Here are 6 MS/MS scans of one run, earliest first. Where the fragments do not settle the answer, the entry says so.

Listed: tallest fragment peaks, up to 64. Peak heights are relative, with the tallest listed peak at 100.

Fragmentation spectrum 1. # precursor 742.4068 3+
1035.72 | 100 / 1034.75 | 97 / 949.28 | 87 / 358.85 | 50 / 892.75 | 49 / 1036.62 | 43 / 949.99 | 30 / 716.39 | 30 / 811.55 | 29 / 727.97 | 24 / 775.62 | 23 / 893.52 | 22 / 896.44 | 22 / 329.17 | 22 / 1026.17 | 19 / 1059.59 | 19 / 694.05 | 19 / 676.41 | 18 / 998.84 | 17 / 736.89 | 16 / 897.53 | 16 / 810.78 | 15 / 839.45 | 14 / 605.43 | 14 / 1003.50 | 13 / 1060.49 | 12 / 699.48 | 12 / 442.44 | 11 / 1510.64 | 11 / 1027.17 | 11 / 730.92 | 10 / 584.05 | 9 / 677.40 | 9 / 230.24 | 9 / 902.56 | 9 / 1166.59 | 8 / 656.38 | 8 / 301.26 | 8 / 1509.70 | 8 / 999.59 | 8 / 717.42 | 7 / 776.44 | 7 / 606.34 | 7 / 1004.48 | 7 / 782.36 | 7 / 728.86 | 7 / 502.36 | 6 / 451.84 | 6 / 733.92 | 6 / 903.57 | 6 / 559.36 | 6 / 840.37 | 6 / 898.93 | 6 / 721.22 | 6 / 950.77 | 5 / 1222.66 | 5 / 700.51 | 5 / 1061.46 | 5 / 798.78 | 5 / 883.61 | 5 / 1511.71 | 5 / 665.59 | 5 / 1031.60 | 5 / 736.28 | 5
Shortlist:
#1 (+229.16)-VLYAYGYYTGEPSK(+229.16)R (prob. 99%)
Explained intensity: 52%; Protein match: Glutathione S-transferase 3, mitochondrial (MGST3, O14880)
Assigned peaks:
b1: 329.17
y4^2: 358.85
y6^2: 451.84
y7^2: 502.36
y8^2: 584.05
b3: 605.43
b3 M+1: 606.34
y9-H2O^2: 656.38
y9^2: 665.59
b4: 676.41
b4 M+1: 677.40
y10^2: 694.05
y4-NH3: 699.48
y4-NH3 M+1: 700.51
y4: 716.39
y4 M+1: 717.42
y11^2: 775.62
y12^2: 810.78
b5: 839.45
b5 M+1: 840.37
y13-H2O^2: 883.61
y13^2: 892.75
b6: 896.44
b6 M+1: 897.53
y6: 902.56
y6 M+1: 903.57
y14^2: 949.28
y7: 1003.50
y7 M+1: 1004.48
b14^2: 1026.17
b7: 1059.59
b7 M+1: 1060.49
y8: 1166.59
b8: 1222.66
b11: 1509.70

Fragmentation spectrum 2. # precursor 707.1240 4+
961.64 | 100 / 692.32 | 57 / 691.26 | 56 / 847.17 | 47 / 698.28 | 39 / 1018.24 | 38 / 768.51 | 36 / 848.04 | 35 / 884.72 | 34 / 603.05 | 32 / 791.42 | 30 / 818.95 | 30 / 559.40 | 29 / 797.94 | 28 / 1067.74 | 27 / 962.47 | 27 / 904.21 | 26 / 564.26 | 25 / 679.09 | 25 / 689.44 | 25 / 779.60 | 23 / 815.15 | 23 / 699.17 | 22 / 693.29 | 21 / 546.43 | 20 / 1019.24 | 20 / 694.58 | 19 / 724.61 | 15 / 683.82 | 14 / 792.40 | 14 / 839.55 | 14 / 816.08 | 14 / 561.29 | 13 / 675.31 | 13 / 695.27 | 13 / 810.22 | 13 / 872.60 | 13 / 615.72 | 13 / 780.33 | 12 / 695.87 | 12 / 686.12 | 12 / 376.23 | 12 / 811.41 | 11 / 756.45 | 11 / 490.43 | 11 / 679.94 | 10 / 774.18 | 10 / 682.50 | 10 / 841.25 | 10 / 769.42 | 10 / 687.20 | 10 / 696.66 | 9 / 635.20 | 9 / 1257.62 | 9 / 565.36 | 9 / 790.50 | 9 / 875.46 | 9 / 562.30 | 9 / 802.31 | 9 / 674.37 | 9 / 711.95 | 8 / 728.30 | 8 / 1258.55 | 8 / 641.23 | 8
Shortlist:
#1 (+229.16)-LQVEHPVTEC(+57.02)ITGLDLVQEM(+15.99)IR (prob. 90%)
Explained intensity: 37%; Protein match: Propionyl-CoA carboxylase alpha chain, mitochondrial (PCCA, P05165)
Assigned peaks:
y4: 564.26
y4 M+1: 565.36
y5-NH3: 675.31
y5: 692.32
y5 M+1: 693.29
b10^2: 711.95
b11^2: 768.51
y6: 791.42
y6 M+1: 792.40
b12^2: 818.95
y14^2: 847.17
b14^2: 904.21
b15^2: 961.64
b16^2: 1018.24
b17^2: 1067.74

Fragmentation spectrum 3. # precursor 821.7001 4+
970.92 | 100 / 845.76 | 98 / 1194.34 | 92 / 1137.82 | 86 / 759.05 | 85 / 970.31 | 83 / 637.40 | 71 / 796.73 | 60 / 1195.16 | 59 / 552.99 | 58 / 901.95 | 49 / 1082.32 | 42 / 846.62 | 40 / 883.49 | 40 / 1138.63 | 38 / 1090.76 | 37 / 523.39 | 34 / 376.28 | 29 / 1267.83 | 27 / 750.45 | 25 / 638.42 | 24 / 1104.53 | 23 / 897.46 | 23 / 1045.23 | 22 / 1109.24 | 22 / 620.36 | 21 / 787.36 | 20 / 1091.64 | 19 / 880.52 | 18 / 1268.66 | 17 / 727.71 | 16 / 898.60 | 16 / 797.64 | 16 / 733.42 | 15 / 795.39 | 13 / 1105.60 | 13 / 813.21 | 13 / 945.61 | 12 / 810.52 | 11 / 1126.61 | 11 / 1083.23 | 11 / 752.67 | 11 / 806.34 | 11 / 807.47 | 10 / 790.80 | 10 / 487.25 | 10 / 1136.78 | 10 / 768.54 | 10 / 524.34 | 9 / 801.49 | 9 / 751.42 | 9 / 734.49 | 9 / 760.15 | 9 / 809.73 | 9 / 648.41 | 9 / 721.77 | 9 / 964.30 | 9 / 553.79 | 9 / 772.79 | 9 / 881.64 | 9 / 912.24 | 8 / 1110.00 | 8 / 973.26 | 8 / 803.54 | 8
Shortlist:
#1 (+229.16)-TFIGPGGNMPGYLRPETAQGIFLNFK(+229.16) (prob. 99%)
Explained intensity: 49%; Protein match: Glycine--tRNA ligase (GARS1, P41250)
Assigned peaks:
y1: 376.28
y2: 523.39
y2 M+1: 524.34
y3-NH3 or a4: 620.36
y3: 637.40
y3 M+1: 638.42
b4: 648.41
y17^3: 727.71
y4-NH3: 733.42
y4-NH3 M+1: 734.49
y4: 750.45
y4 M+1: 751.42
b13-H2O^2: 759.05
b14^2: 845.76
y5-NH3: 880.52
y5-NH3 M+1: 881.64
y5: 897.46
y5 M+1: 898.60
b18^2: 1045.23
y17^2: 1090.76
b9: 1104.53
b9 M+1: 1105.60
b19^2: 1109.24
b20^2: 1137.82
b21^2: 1194.34
b22^2: 1267.83

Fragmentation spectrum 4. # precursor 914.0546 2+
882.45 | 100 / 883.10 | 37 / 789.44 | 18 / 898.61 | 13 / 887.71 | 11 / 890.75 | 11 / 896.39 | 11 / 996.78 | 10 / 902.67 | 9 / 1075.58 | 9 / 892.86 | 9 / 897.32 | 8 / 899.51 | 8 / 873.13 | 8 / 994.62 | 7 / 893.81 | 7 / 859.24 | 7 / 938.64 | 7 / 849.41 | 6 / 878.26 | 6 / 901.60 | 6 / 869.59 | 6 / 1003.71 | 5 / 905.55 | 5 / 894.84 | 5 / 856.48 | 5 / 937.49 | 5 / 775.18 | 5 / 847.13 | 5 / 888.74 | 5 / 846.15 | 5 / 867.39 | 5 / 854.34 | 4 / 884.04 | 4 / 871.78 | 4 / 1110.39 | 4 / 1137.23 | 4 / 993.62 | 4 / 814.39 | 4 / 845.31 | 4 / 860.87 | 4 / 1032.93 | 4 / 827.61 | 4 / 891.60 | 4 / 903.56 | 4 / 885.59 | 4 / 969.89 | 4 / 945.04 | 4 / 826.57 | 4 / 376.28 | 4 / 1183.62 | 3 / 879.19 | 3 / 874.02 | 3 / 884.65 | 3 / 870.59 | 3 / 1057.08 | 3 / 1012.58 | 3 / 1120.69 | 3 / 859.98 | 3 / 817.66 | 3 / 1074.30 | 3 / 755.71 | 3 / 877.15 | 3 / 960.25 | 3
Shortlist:
#1 (+229.16)-LALTM(+15.99)DLAPLLLAAR (prob. 55%)
Assigned peaks:
b6: 890.75
b6 M+1: 891.60
b7: 1003.71

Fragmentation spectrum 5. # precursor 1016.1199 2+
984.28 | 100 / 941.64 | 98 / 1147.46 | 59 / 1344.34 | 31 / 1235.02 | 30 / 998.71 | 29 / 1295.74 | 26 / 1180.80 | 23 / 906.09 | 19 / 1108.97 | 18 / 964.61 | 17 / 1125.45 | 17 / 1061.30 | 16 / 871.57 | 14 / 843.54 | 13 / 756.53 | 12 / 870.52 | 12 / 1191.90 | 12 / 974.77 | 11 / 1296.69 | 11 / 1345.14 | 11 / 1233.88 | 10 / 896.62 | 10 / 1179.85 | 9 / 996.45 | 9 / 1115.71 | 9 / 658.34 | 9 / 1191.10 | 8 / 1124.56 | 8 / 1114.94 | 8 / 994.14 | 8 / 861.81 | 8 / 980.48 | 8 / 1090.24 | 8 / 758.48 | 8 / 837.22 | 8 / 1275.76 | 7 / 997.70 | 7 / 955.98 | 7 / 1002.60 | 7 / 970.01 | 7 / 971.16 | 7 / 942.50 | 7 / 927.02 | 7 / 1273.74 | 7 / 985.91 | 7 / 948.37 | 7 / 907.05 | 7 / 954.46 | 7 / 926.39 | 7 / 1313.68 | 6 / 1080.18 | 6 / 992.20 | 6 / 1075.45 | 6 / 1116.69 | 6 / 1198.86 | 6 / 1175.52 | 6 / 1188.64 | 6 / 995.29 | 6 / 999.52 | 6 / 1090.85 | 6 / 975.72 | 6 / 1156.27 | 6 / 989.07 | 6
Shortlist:
#1 (+229.16)-SALASVIM(+15.99)GLSPILGK(+229.16) (prob. 90%)
Explained intensity: 8%; Protein match: Serine/threonine-protein phosphatase 2A 65 kDa regulatory subunit A alpha isoform (PPP2R1A, P30153)
Assigned peaks:
y5: 756.53
b6: 758.48
y6: 843.54
b7: 871.57
b10: 1188.64
y10: 1273.74
b11: 1275.76

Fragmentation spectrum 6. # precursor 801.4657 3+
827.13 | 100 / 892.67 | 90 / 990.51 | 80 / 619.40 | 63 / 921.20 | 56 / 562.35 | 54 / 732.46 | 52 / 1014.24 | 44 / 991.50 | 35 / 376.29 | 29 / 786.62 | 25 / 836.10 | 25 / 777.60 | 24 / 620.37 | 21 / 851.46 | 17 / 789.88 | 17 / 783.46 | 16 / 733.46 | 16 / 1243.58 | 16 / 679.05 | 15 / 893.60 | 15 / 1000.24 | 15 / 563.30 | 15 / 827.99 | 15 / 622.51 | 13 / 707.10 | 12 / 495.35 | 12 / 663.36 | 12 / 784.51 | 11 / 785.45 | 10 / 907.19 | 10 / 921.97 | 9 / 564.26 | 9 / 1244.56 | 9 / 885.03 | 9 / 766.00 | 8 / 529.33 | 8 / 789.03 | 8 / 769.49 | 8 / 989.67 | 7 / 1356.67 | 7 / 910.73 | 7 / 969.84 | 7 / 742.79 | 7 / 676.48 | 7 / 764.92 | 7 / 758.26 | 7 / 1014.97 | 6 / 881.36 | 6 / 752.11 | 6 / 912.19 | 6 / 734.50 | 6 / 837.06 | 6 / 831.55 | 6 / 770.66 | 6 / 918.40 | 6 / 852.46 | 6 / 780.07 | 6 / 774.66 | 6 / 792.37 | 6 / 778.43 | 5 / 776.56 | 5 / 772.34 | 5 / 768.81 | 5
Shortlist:
#1 (+229.16)-LQEYNIPGVIQSVIGWK(+229.16) (prob. 99%)
Explained intensity: 70%; Protein match: Phosphatidate cytidylyltransferase 2 (CDS2, O95674)
Assigned peaks:
y1: 376.29
y2: 562.35
y2 M+1: 563.30
y3: 619.40
y3 M+1: 620.37
b9^2: 622.51
b10^2: 679.05
y11^2: 707.10
y4: 732.46
y4 M+1: 733.46
b12-H2O^2: 777.60
b12^2: 786.62
b13-H2O^2: 827.13
y5: 831.55
b13^2: 836.10
b14^2: 892.67
b15-H2O^2: 912.19
b15^2: 921.20
b6: 990.51
b6 M+1: 991.50
b16^2: 1014.24
b9: 1243.58
b9 M+1: 1244.56
b10: 1356.67

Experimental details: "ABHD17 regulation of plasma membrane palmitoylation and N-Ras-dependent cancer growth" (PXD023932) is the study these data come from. Taxon: Homo sapiens. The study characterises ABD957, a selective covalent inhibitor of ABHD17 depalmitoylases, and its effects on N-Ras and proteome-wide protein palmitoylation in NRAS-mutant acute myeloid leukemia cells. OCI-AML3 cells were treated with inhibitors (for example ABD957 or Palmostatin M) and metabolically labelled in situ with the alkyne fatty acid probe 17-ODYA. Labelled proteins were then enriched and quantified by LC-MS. Experimental condition: strain: OCI-AML3; material: cells. Peptides were generated by digestion with trypsin. Fragmentation mode: CID. Fragment m/z values are accurate only to about 0.5.